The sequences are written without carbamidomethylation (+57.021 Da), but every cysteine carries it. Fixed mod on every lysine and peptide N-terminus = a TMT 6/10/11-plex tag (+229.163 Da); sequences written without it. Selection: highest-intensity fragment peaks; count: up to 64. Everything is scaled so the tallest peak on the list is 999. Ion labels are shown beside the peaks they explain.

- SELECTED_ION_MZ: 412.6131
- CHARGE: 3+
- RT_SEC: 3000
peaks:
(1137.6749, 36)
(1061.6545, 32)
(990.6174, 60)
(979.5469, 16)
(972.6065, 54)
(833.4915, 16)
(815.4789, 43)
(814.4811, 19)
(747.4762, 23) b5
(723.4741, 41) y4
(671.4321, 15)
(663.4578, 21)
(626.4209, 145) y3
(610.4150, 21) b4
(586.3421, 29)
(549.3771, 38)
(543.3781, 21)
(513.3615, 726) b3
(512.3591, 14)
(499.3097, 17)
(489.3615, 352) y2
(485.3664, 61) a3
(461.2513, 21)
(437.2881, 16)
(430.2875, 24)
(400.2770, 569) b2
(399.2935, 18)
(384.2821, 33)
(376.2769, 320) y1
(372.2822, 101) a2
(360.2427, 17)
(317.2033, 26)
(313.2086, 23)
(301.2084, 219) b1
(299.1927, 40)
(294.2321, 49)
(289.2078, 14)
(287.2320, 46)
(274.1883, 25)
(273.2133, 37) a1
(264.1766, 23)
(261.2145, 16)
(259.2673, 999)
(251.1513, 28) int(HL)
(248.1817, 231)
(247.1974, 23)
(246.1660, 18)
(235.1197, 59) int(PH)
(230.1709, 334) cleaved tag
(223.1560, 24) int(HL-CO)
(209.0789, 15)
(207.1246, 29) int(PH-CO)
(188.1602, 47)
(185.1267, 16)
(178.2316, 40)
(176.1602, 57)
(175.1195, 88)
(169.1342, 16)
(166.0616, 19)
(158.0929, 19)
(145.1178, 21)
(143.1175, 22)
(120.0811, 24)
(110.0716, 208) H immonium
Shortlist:
1. AVLPHLK (prob. 99%)
PTMs: only the fixed ones
Elemental formula: C53[13C]8H104N12[15N]2O12
Calculated monoisotopic mass: 1234.8167 Da
Matched intensity: 57%
Bond coverage: 6 of 6
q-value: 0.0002
Protein match: Uncharacterized oxidoreductase YhxC (yhxC, P40397)
Position in protein: 161-167
Organism: Bacillus subtilis
Observed mass: 1234.817 Da

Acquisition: The sample was taken from Bacillus subtilis PY79. Sample conditions: strain: PY79; material: mature spores; extract: high pH reversed-phase peptide fraction; fraction: 8. Proteins were proteolysed with trypsin. Acquired on Orbitrap Fusion.